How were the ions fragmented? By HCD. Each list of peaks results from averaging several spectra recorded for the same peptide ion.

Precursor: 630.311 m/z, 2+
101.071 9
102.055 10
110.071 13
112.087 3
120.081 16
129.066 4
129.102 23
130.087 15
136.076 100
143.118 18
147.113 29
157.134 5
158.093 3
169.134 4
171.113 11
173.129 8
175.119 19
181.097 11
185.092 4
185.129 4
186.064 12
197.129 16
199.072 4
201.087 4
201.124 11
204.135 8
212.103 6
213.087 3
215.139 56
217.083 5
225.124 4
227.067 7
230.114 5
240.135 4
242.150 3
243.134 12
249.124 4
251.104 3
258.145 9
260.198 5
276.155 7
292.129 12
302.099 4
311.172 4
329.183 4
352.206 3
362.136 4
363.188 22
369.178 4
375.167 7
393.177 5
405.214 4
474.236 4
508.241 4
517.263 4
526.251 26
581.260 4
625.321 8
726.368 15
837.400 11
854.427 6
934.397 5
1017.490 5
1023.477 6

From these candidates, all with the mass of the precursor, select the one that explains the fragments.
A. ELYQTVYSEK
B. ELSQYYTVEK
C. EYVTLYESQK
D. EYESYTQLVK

Selected: A, ELYQTVYSEK.

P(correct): 0.99
Fragment annotation:
ion	m/z
Y immonium	136.08
a2	215.14
y1	147.11
y4	526.25
y1-H2O	129.10
y3	363.19
y1-NH3	130.09
y6	726.37
b2	243.13
int(YQ)	292.13
int(TV)	201.12
y7-NH3	837.40
a1	102.06
y2-H2O	258.15
Q immonium	101.07
y5	625.32
int(TV-CO)	173.13
int(YQT-H2O)	375.17
y2	276.16
int(QT-H2O)	212.10
y7	854.43
int(YQT)	393.18
int(QT)	230.11
int(SE)	217.08
y8	1017.49
b2-H2O	225.12
int(QTV-H2O)	311.17
int(QTV)	329.18
int(SE-H2O)	199.07
y4-H2O	508.24
int(LYQ)	405.21
int(YS)	251.10